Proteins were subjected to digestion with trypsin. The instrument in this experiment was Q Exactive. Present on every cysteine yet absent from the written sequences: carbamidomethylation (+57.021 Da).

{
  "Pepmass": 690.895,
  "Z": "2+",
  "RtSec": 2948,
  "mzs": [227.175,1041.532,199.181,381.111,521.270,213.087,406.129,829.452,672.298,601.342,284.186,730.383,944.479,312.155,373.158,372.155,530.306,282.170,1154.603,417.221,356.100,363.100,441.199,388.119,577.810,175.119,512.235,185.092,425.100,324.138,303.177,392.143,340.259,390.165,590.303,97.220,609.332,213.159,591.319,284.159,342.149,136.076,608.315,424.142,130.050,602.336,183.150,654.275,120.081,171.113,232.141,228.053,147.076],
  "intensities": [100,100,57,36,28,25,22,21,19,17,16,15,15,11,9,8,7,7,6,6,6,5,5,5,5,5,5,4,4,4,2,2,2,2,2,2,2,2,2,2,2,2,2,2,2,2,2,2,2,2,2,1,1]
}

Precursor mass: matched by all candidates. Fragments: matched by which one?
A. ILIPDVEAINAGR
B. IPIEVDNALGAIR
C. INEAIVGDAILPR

It is A, ILIPDVEAINAGR.

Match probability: 99%
Explained peaks: 175.119: y1 | 185.092: internal-PD-CO | 199.181: a2 | 213.087: internal-PD | 227.175: b2 | 232.141: y2 | 303.177: y3 | 312.155: internal-PDV | 340.259: b3 | 417.221: y4 | 441.199: internal-PDVE | 512.235: internal-PDVEA | 521.270: y10(2+) | 530.306: y5 | 577.810: y11(2+) | 601.342: y6 | 730.383: y7 | 829.452: y8 | 944.479: y9 | 1041.532: y10